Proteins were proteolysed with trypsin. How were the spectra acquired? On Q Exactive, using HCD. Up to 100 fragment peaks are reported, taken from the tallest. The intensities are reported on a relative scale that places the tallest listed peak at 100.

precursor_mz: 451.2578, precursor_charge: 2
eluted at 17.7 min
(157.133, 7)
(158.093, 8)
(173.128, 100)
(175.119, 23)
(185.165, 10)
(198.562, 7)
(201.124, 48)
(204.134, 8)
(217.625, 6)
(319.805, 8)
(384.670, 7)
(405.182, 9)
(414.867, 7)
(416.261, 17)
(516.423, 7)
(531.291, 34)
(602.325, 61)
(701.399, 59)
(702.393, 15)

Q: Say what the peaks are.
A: 175.119 [y1 +R] | 416.261 [y4 +GLA] | 531.291 [y5 +N[+0.9840]] | 602.325 [y6 +A] | 701.399 [y7 +V] | 201.124 [b2 +SI] | 158.093 [y1-NH3] | 173.128 [a2]

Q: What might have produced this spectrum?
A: SIVAN[+0.9840]GLAR - confident, 99%